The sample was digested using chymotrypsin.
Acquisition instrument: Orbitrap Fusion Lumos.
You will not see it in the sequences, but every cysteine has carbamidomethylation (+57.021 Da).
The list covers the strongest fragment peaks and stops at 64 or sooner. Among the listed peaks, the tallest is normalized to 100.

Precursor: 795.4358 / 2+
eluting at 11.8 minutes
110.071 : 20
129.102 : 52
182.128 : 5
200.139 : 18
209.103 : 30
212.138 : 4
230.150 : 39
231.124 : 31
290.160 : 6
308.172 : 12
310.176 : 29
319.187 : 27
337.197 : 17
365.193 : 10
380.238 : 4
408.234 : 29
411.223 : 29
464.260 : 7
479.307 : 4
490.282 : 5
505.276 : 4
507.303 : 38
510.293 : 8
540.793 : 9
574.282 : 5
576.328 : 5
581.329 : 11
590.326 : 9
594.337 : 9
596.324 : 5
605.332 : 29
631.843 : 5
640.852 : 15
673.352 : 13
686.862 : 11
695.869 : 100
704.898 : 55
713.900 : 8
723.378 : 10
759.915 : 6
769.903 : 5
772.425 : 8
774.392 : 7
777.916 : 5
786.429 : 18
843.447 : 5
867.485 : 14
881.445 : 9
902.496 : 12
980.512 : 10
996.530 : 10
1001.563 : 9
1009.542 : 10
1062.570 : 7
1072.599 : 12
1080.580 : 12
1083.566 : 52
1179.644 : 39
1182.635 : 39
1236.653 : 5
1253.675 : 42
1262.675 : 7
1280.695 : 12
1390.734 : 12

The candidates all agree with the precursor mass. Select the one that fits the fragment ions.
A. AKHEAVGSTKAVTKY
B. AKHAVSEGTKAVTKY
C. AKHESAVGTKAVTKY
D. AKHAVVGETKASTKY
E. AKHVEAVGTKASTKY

B, that is, AKHAVSEGTKAVTKY. A count of matched b and y ions gives 20 for A, 28 for B, 22 for C, 17 for D and 13 for E.

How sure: 0.99
Assignments: 110.071 is imm H | 182.128 is b2-H2O | 200.139 is b2 | 209.103 is int HA | 212.138 is int TK-H2O | 230.150 is int TK | 308.172 is int HAV | 310.176 is y2 | 319.187 is b3-H2O | 337.197 is b3 | 380.238 is a4 | 408.234 is b4 | 411.223 is y3 | 479.307 is a5 | 490.282 is b5-NH3 | 505.276 is b10^2 | 507.303 is b5 | 510.293 is y4 | 540.793 is b11^2 | 576.328 is b6-H2O | 581.329 is y5 | 590.326 is b12^2 | 594.337 is b6 | 631.843 is b13-H2O^2 | 640.852 is b13^2 | 686.862 is y13-H2O^2 | 695.869 is y13^2 | 704.898 is b14^2 | 723.378 is b7 | 759.915 is y14^2 | 786.429 is precursor-H2O^2 | 867.485 is y8 | 881.445 is b9 | 996.530 is y9 | 1009.542 is b10 | 1062.570 is b11-H2O | 1080.580 is b11 | 1083.566 is y10 | 1179.644 is b12 | 1182.635 is y11 | 1236.653 is y12-NH3 | 1253.675 is y12 | 1262.675 is b13-H2O | 1280.695 is b13 | 1390.734 is y13